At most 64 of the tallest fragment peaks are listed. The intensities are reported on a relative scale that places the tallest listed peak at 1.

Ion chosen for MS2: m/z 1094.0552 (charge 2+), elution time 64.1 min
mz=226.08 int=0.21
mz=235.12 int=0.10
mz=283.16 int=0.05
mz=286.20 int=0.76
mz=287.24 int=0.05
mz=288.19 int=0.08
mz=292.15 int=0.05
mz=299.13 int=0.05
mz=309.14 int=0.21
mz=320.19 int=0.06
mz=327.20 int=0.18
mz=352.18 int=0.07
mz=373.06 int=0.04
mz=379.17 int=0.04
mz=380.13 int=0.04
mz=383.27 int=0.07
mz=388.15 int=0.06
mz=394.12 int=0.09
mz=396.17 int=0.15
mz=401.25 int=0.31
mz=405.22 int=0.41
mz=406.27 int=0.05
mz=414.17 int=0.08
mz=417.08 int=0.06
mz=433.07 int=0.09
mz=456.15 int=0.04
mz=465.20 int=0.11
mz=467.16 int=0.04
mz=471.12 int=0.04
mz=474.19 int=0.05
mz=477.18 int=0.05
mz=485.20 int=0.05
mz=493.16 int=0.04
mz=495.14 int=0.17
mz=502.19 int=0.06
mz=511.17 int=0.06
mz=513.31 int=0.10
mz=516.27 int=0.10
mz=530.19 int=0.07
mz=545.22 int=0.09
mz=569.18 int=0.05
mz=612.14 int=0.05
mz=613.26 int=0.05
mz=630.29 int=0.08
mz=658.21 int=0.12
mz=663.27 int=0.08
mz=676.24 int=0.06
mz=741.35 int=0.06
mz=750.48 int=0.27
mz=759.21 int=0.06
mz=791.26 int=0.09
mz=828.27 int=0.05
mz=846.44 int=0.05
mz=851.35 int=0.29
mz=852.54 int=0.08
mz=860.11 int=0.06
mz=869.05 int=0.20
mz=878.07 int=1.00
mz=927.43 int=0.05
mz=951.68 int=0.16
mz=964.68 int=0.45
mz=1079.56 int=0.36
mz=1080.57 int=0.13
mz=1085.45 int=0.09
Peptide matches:
1) IGDFPGATSVYDLTSFDLIR	very high, 99%
Mods: none | Theoretical neutral mass: 2186.0895 Da | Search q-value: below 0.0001 | Taxon: Bacillus subtilis
Labelled peaks:
  286.20 b3+
  288.19 y2+
  383.27 y3-H2O+
  401.25 y3+
  405.22 a4+
  433.07 b4+
  502.19 a5+
  516.27 y4+
  530.19 b5+
  569.18 b6-H2O+
  630.29 a7+
  658.21 b7+
  663.27 y5+
  741.35 b8-H2O+
  750.48 y6+
  759.21 b8+
  828.27 b9-H2O+
  846.44 b9+
  851.35 y7+
  852.54 y7+ iso1
  869.05 y16-H2O++
  878.07 y16++
  927.43 b10-H2O+
  951.68 y17++
  964.68 y8+
  1079.56 y9+
  1080.57 y9+ iso1

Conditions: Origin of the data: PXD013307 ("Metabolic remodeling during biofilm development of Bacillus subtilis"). Sample origin: Bacillus subtilis subsp. subtilis NCIB 3610 = ATCC 6051 = DSM 10. The sample: strain: NCIB 3610; material: pellicle biofilm cells; time: 32 h. The proteins underwent trypsin digestion. Fragmentation by HCD. The fragment scans are low resolution (about ±0.5 m/z).